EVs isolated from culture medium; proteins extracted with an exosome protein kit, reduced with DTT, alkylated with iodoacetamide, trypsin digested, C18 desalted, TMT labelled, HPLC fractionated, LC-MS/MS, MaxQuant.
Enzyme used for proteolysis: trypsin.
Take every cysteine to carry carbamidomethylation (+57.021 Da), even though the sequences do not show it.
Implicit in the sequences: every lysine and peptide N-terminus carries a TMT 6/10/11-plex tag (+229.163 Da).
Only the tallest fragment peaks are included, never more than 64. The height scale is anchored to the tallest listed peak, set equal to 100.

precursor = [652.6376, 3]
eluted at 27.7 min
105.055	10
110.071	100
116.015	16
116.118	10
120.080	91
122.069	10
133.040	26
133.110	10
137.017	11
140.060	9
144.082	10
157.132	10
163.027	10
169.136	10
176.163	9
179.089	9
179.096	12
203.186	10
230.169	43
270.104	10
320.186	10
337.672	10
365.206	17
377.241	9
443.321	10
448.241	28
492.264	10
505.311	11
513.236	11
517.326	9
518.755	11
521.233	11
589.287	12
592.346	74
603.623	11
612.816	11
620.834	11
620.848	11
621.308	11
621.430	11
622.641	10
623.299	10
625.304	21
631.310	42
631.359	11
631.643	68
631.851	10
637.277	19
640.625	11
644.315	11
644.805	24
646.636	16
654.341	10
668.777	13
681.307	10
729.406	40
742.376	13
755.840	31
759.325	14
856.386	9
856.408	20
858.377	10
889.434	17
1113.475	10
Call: AM[Oxidation]PEMDFCHSEK
Match probability: 99%
Modifications: oxidation on M2; Matched intensity: 40%; Backbone bonds with an ion: 6 of 11; Cleavage: one end was not made by the enzyme
Fragment annotation:
505.311,y2
592.346,y3
729.406,y4
365.206,y4²⁺
889.434,y5
518.755,y6²⁺
448.241,b2
856.408,b6-CH4SO
646.636,precursor-H2O³⁺
110.071,imm(H)
120.080,imm(F)
230.169,intact tag